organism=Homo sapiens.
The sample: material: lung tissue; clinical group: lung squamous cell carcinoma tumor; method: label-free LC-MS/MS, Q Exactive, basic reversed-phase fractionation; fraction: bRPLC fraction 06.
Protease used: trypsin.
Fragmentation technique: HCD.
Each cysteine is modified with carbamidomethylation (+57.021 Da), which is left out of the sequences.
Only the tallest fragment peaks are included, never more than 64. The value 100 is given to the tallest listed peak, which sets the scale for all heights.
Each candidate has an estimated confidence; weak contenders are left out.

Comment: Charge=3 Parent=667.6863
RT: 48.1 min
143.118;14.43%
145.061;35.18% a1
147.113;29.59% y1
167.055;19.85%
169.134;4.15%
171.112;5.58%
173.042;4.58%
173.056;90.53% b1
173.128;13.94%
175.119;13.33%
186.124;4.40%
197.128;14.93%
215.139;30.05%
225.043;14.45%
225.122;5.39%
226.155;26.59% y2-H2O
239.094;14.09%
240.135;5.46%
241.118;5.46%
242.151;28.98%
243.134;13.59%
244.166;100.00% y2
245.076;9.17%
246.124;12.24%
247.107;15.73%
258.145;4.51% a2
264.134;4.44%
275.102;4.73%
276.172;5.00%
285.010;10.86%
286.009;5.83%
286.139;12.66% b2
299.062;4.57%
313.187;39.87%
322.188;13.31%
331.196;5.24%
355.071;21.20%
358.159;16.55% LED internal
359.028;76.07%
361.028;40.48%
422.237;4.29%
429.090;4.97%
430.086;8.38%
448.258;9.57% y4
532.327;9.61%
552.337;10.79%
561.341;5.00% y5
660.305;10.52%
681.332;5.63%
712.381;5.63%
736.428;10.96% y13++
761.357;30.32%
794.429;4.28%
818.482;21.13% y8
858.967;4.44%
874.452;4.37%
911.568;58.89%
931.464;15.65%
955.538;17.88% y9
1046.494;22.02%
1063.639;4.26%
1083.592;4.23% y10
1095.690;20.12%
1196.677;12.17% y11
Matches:
1. [+43.0058]-ELEDFKLQHGSILGFPK, probability 0.99
Formula: C92H141N23O27 | Error: +0.2 ppm | Explained intensity: 36% | Bonds covered: 11 of 16